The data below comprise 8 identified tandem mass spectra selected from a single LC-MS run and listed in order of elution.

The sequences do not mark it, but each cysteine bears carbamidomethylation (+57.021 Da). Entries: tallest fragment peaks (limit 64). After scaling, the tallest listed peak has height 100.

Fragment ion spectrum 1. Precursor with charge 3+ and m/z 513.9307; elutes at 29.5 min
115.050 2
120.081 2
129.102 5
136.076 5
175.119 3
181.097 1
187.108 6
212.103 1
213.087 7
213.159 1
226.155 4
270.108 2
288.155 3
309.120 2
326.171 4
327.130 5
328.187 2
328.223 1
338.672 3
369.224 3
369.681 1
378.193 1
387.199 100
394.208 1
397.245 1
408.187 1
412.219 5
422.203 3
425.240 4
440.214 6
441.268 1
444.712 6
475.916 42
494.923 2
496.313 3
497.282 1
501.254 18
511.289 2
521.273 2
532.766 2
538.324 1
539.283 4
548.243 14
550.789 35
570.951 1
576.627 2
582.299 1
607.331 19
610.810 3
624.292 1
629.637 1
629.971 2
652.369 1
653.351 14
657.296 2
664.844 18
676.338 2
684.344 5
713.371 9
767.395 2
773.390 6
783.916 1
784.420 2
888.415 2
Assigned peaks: 175.119 (y1 +R) | 548.243 (y6) | 676.338 (y7 +K) | 338.672 (y7^2+) | 773.390 (y8 +P) | 387.199 (y8^2+) | 888.415 (y9 +D) | 444.712 (y9^2+) | 501.254 (y10^2+ +L) | 550.789 (y11^2+ +V) | 607.331 (y12^2+ +L) | 664.844 (y13^2+ +D) | 713.371 (y14^2+ +P) | 475.916 (y14^3+) | 494.923 (y15^3+ +G) | 115.050 (b2 +GG) | 212.103 (b3 +P) | 327.130 (b4 +D) | 440.214 (b5 +L) | 539.283 (b6 +V) | 652.369 (b7 +L) | 767.395 (b8 +D) | 378.193 (y8-H2O^2+) | 309.120 (b4-H2O) | 422.203 (b5-H2O) | 521.273 (b6-H2O) | 412.219 (a5) | 511.289 (a6) | 213.087 (internal-PD) | 213.159 (internal-LV) | 226.155 (internal-PK) | 270.108 (internal-GPD) | 326.171 (internal-PDL) | 328.187 (internal-DLV) | 425.240 (internal-PDLV) | 441.268 (internal-DLVL) | 538.324 (internal-PDLVL) | 653.351 (internal-PDLVLD)
Possible sequences:
- GGPDLVLDPKGGSGDR (confidence 0.99)
Molecular formula: C64H106N20O24
Bonds covered: 11 of 15
Observed mass: 1538.770 Da
Order taken from the database: G11-D15

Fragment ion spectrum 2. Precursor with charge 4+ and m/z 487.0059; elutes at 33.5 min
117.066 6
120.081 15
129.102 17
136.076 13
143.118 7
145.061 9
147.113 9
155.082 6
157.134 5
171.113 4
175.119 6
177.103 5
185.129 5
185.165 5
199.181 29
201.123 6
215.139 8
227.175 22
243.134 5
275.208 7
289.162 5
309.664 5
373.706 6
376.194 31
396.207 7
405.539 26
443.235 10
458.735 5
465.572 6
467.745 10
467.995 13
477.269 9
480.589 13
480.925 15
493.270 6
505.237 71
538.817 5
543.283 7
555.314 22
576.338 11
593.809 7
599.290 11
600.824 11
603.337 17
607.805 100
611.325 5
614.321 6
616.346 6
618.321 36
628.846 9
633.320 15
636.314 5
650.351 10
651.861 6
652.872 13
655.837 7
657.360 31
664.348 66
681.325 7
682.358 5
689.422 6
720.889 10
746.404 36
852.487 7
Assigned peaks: 175.119 (y1 +R) | 289.162 (y2 +N) | 376.194 (y3 +S) | 505.237 (y4 +E) | 618.321 (y5 +L) | 309.664 (y5^2+) | 543.283 (b9^2+) | 607.805 (b10^2+ +E) | 405.539 (b10^3+) | 664.348 (b11^2+ +L) | 443.235 (b11^3+) | 720.889 (b12^2+ +L) | 480.925 (b12^3+) | 599.290 (b10-NH3^2+) | 655.837 (b11-NH3^2+) | 199.181 (internal-LL-CO) | 215.139 (internal-EL-CO) | 227.175 (internal-LL) | 243.134 (internal-EL)
Possible sequences:
- NDHLHARLQELLESNR (confidence 0.90)
Molecular formula: C81H133N29O27
Bonds covered: 7 of 15
Observed mass: 1943.994 Da
Order taken from the database: N1-Q9

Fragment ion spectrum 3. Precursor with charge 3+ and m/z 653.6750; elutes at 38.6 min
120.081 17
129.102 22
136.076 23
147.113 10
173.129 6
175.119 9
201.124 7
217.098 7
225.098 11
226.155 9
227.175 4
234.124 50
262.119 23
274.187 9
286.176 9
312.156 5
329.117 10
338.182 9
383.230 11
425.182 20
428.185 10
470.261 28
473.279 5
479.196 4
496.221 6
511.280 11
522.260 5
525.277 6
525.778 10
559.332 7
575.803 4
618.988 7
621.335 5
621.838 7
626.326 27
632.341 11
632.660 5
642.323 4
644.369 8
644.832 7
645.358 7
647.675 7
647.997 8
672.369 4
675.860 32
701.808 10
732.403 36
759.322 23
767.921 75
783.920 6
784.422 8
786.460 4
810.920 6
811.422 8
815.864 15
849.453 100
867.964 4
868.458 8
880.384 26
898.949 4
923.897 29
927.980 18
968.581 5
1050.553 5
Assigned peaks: 175.119 (y1 +R) | 274.187 (y2 +V) | 559.332 (y4 +RE) | 511.280 (y8^2+) | 575.803 (y9^2+ +E) | 626.326 (y10^2+ +T) | 675.860 (y11^2+ +V) | 732.403 (y12^2+ +L) | 767.921 (y13^2+ +A) | 849.453 (y14^2+ +Y) | 262.119 (b2 +NF) | 425.182 (b3 +Y) | 496.221 (b4 +A) | 479.196 (b4-NH3) | 234.124 (a2) | 647.675 (precursor-H2O^3+) | 647.997 (precursor-NH3^3+) | 173.129 (internal-VT-CO) | 201.124 (internal-VT) | 120.081 (imm. F) | 136.076 (imm. Y)
Possible sequences:
- NFYALVTEHPLDREVR (confidence 0.99)
Molecular formula: C88H135N25O26
Bonds covered: 10 of 15
Observed mass: 1958.003 Da
Order taken from the database: N1-F2, H9-D12, R13-E14

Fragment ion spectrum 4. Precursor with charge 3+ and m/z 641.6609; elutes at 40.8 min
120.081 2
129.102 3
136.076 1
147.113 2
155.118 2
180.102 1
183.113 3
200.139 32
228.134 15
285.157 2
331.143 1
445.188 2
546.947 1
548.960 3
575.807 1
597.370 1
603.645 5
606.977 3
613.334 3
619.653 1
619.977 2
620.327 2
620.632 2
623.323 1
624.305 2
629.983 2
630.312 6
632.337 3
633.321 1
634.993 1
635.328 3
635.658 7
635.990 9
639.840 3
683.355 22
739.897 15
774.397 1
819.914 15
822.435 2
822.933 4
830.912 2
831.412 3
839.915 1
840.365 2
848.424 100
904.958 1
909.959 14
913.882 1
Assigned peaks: 575.807 (y9^2+) | 639.840 (y10^2+ +Q) | 683.355 (y11^2+ +S) | 739.897 (y12^2+ +I) | 819.914 (y13^2+ +C) | 546.947 (y13^3+) | 848.424 (y14^2+ +G) | 904.958 (y15^2+ +L) | 603.645 (y15^3+) | 228.134 (b2 +NL) | 285.157 (b3 +G) | 445.188 (b4 +C) | 839.915 (y14-NH3^2+) | 200.139 (a2) | 635.658 (precursor-H2O^3+) | 635.990 (precursor-NH3^3+) | 331.143 (internal-LGC) | 120.081 (imm. F)
Possible sequences:
- NLGCISQAQWVSFTRR (confidence 0.90)
Molecular formula: C83H131N27O24S
Bonds covered: 7 of 15
Observed mass: 1921.961 Da
Order taken from the database: A8-R16

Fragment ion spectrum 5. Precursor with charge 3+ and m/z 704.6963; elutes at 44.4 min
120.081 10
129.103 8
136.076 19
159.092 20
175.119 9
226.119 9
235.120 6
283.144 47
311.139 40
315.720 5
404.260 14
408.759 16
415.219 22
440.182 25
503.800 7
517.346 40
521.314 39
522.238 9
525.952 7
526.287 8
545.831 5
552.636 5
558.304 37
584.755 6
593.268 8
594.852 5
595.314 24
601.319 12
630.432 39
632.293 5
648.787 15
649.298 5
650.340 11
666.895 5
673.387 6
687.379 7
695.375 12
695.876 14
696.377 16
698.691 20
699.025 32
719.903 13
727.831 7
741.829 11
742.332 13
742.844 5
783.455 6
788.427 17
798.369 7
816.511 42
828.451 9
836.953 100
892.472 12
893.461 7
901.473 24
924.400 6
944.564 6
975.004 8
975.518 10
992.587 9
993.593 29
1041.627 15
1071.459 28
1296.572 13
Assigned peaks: 175.119 (y1 +R) | 404.260 (y3 +TK) | 517.346 (y4 +I) | 630.432 (y5 +I) | 315.720 (y5^2+) | 816.511 (y6 +W) | 408.759 (y6^2+) | 944.564 (y7 +Q) | 1041.627 (y8 +P) | 521.314 (y8^2+) | 594.852 (y9^2+ +F) | 719.903 (y11^2+ +SY) | 788.427 (y12^2+ +H) | 836.953 (y13^2+ +P) | 558.304 (y13^3+) | 901.473 (y14^2+ +E) | 601.319 (y14^3+) | 975.004 (y15^2+ +F) | 650.340 (y15^3+) | 311.139 (b2 +YF) | 440.182 (b3 +E) | 924.400 (b7) | 1071.459 (b8 +F) | 584.755 (b9^2+ +P) | 1296.572 (b10 +Q) | 648.787 (b10^2+) | 741.829 (b11^2+ +W) | 798.369 (b12^2+ +I) | 892.472 (y14-H2O^2+) | 283.144 (a2) | 698.691 (precursor-H2O^3+) | 699.025 (precursor-NH3^3+) | 226.119 (internal-PQ) | 235.120 (internal-PH) | 120.081 (imm. F) | 136.076 (imm. Y) | 159.092 (imm. W) | 742.332 (b11^2+ 13C)
Possible sequences:
- YFEPHSYFPQWIITKR (confidence 0.99)
Molecular formula: C104H142N24O24
Bonds covered: 13 of 15
Observed mass: 2111.067 Da
Order taken from the database: S6-Y7, T14-K15

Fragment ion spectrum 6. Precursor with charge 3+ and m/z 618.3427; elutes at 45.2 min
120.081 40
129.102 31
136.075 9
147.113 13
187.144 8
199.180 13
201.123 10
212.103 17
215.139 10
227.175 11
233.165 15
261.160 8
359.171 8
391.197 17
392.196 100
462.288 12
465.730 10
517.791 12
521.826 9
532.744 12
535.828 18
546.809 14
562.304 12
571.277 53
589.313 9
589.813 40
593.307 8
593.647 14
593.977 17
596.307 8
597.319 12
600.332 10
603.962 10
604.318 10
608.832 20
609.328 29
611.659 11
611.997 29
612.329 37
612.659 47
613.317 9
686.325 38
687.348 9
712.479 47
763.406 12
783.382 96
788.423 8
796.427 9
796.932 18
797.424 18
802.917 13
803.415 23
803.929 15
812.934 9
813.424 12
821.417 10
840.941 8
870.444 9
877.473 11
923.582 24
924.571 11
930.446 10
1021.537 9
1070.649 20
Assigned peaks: 147.113 (y1 +K) | 686.325 (y6) | 783.382 (y7 +P) | 392.196 (y7^2+) | 930.446 (y8 +F) | 465.730 (y8^2+) | 571.277 (y10^2+ +PN) | 796.932 (y14^2+) | 261.160 (b2 +FL) | 712.479 (b6) | 923.582 (b8 +PN) | 462.288 (b8^2+) | 1070.649 (b9 +F) | 535.828 (b9^2+) | 129.102 (y1-H2O) | 788.423 (y14-NH3^2+) | 233.165 (a2) | 612.329 (precursor-H2O^3+) | 612.659 (precursor-NH3^3+) | 199.180 (internal-II-CO) | 212.103 (internal-PN) | 227.175 (internal-II) | 359.171 (internal-PNF) | 120.081 (imm. F)
Possible sequences:
- FLKPIIPNFPPQCPGK (confidence 0.90)
Molecular formula: C89H137N21O20S
Bonds covered: 6 of 15
Observed mass: 1852.006 Da
Order taken from the database: F1-L2, K3-I6, P7-N8, P11-G15

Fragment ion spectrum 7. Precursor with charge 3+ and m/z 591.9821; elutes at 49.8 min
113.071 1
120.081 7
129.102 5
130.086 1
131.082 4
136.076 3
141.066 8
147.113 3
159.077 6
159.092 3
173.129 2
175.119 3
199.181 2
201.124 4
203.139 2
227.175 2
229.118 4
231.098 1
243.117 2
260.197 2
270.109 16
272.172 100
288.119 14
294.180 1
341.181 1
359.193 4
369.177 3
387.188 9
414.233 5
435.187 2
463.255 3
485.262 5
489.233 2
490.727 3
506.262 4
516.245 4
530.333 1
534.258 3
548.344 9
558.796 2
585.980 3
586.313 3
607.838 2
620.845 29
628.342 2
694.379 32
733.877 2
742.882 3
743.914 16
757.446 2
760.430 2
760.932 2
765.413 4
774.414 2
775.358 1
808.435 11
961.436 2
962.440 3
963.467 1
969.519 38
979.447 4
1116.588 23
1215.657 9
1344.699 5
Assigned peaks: 175.119 (y1 +R) | 272.172 (y2 +P) | 620.845 (y11^2+) | 743.914 (y13^2+ +VF) | 808.435 (y14^2+ +E) | 159.077 (b2 +GT) | 288.119 (b3 +E) | 387.188 (b4 +V) | 534.258 (b5 +F) | 694.379 (b13^2+) | 141.066 (b2-H2O) | 270.109 (b3-H2O) | 369.177 (b4-H2O) | 516.245 (b5-H2O) | 742.882 (b14-H2O^2+) | 131.082 (a2) | 359.193 (a4) | 506.262 (a5) | 585.980 (precursor-H2O^3+) | 201.124 (internal-EV-CO) | 229.118 (internal-EV) | 231.098 (internal-TE) | 120.081 (imm. F) | 586.313 (precursor-H2O^3+ 13C)
Possible sequences:
- GTEVFPMLGSVLRDPR (confidence 0.90)
Molecular formula: C78H128N22O23S
Bonds covered: 7 of 15
Observed mass: 1772.924 Da
Order taken from the database: G1-T2, P6-R13

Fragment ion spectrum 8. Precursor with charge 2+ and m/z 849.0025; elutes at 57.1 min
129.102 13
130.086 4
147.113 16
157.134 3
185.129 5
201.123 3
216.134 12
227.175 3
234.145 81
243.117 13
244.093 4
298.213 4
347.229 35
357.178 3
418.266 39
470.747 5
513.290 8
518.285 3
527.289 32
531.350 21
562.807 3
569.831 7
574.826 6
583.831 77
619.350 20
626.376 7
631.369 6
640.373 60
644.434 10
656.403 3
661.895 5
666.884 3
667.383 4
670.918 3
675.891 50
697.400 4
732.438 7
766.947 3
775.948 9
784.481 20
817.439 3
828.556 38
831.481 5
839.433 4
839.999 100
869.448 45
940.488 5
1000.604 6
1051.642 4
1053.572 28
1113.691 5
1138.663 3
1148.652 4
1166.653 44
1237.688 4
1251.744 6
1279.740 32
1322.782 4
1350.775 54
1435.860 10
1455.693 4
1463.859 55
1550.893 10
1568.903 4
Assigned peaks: 147.113 (y1 +K) | 234.145 (y2 +S) | 347.229 (y3 +I) | 418.266 (y4 +A) | 531.350 (y5 +L) | 644.434 (y6 +L) | 828.556 (y8 +AL) | 1000.604 (y10 +GD) | 1113.691 (y11 +I) | 670.918 (y13^2+ +AR) | 784.481 (y15^2+ +NL) | 244.093 (b2 +EN) | 357.178 (b3 +L) | 697.400 (b6 +ARI) | 869.448 (b8 +GD) | 940.488 (b9 +A) | 470.747 (b9^2+) | 1053.572 (b10 +L) | 527.289 (b10^2+) | 1166.653 (b11 +L) | 583.831 (b11^2+) | 1279.740 (b12 +L) | 640.373 (b12^2+) | 1350.775 (b13 +A) | 675.891 (b13^2+) | 1463.859 (b14 +I) | 732.438 (b14^2+) | 1550.893 (b15 +S) | 775.948 (b15^2+) | 129.102 (y1-H2O) | 130.086 (y1-NH3) | 216.134 (y2-H2O) | 518.285 (b10-H2O^2+) | 1148.652 (b11-H2O) | 574.826 (b11-H2O^2+) | 631.369 (b12-H2O^2+) | 666.884 (b13-H2O^2+) | 667.383 (b13-NH3^2+) | 766.947 (b15-H2O^2+) | 1138.663 (a11) | 1251.744 (a12) | 1322.782 (a13) | 1435.860 (a14) | 839.999 (precursor-H2O^2+) | 157.134 (internal-LA-CO) | 185.129 (internal-LA) | 201.123 (internal-IS) | 227.175 (internal-LL) | 298.213 (internal-ALL)
Possible sequences:
- ENLARIGDALLLAISK (confidence 0.99)
Molecular formula: C75H133N21O23
Bonds covered: 13 of 15
Observed mass: 1695.990 Da
Order taken from the database: A4-R5, G7-D8

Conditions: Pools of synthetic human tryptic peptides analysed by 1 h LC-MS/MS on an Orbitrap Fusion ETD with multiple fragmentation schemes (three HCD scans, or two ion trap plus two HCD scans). Experimental condition: run type: standard. How were the ions fragmented? By HCD. Sample: chemically synthesised peptides.